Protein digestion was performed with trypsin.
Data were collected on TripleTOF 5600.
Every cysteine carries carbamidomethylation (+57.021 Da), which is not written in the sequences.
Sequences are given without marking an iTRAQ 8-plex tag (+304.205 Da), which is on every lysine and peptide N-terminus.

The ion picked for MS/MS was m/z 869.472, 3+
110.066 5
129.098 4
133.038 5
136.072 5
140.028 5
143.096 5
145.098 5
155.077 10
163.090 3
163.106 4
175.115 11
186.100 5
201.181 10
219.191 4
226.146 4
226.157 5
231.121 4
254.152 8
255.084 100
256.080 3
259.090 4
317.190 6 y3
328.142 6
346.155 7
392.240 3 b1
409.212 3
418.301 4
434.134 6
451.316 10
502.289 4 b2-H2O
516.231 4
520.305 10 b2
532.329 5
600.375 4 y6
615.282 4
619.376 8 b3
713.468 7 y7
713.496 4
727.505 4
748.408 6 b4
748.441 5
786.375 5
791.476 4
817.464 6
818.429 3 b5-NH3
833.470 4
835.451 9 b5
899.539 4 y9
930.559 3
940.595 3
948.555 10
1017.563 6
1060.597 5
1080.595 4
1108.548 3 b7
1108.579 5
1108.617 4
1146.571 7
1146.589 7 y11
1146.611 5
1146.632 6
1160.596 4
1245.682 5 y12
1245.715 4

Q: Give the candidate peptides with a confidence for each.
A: SQVESLCPGVVSCADILAVAAR (secure, 99%)

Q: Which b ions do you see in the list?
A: b1, b2, b3, b4, b5 and b7.

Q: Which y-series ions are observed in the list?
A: y3, y6, y7, y9, y11 and y12.

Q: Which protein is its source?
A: Cationic peroxidase 1 (PNC1, P22195), residues 107 to 128 (not unique: other genes encoding it, 2).